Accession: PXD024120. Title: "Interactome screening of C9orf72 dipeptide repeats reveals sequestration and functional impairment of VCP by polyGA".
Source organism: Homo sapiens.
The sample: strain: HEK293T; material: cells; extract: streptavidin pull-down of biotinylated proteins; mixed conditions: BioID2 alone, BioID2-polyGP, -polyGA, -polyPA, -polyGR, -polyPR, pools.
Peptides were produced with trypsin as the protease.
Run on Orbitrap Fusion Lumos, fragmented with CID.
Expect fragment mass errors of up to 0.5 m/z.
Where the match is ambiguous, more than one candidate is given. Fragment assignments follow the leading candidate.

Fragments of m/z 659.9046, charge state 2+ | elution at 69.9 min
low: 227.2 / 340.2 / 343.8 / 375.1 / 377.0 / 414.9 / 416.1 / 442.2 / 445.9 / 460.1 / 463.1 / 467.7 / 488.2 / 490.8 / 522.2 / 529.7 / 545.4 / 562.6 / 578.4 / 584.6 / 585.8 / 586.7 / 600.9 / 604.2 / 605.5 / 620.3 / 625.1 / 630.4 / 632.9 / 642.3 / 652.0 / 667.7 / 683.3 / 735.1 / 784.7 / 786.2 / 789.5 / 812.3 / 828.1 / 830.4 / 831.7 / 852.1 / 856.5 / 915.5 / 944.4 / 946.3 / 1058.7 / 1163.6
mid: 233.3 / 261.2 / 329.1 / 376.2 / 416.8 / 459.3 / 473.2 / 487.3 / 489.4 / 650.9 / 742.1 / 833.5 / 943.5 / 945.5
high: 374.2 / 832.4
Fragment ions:
ion	m/z
y1	376.2
y2	489.4
y3	620.3
y5	832.4
y5^2	416.8
y6	945.5
y6^2	473.2
b2	261.2
b3	374.2
b4	487.3
b7	830.4
b8	943.5
a4	459.3
prec-H2O^2	650.9
b3+i	375.1
b4+i	488.2
y5+i	833.5
b8+i	944.4
Proposed peptide: FLILPDMLK[TMT6plex] [confident]
Modified residues: a TMT 6/10/11-plex tag on K9
Formula: C61[13C]4H108N11[15N]O14S
Calculated mass: 1317.7933 Da
Mass error: +1.0 ppm
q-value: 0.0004
Protein match: Small nuclear ribonucleoprotein Sm D3 (SNRPD3, P62318)
Location: 70-78